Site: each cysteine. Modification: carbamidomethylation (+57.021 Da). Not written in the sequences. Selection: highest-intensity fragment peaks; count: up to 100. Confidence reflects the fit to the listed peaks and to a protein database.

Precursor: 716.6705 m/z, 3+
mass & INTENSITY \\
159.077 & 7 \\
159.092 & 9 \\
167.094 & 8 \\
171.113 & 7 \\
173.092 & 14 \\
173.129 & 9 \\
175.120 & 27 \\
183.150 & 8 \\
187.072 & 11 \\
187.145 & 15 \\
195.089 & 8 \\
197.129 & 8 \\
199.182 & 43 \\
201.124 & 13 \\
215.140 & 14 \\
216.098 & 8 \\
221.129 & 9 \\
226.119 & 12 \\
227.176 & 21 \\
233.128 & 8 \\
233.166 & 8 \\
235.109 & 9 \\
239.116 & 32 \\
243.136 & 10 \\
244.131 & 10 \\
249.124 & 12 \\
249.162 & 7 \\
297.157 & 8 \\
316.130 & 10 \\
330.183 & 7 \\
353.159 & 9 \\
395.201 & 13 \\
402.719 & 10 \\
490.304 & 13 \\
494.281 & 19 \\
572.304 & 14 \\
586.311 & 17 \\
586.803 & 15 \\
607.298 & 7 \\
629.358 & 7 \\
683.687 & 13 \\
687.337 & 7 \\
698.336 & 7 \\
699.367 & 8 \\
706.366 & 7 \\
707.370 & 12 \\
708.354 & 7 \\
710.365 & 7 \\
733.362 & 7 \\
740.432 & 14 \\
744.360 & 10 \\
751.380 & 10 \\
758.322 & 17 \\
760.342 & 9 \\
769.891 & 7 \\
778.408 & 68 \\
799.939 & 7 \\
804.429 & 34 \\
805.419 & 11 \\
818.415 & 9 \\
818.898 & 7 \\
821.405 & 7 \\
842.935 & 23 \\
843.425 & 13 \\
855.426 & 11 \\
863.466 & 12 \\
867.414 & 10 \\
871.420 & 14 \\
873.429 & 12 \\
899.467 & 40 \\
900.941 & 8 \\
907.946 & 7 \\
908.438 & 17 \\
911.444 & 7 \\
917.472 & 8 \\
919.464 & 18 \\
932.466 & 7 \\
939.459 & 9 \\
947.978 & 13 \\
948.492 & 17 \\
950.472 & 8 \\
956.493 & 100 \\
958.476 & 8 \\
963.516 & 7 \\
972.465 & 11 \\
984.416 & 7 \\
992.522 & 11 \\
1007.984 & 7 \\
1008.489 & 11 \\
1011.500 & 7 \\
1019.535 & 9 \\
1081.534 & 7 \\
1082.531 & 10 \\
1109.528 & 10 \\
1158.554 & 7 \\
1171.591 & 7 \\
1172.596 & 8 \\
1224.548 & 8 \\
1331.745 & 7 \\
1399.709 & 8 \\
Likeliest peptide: LCYGLNM(ox)DFVDPAQITM(ox)K, 0.90
Calculated mass: 2146.9737 Da
Explained intensity: 9%
Bond coverage: 5 of 17
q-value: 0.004
Protein: Ribonucleoside-diphosphate reductase large subunit (RRM1, P23921)
Protein positions: 25-42
Organism: Homo sapiens
Order not fixed by the main ion series: L1-L5, N6-V10, A13-I15, T16-K18
Peak labels:
y3: 395.201
y7^2: 402.719
b5: 607.298
y6: 707.370
y7-CH4SO: 740.432
y7: 804.429
y14-H2O^2: 818.898
y8: 919.464

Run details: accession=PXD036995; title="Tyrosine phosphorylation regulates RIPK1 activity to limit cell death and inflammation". Taxon: Homo sapiens. The study asks how tyrosine phosphorylation of RIPK1 regulates TNF-induced cell death and inflammation. For the proteomics part, Flag-tagged human RIPK1 was overexpressed in HEK293T cells and immunoprecipitated to identify associated proteins, including candidate kinases, by LC-MS/MS of excised gel bands. Cleaved with trypsin. Instrument = Orbitrap Fusion; fragmentation = HCD.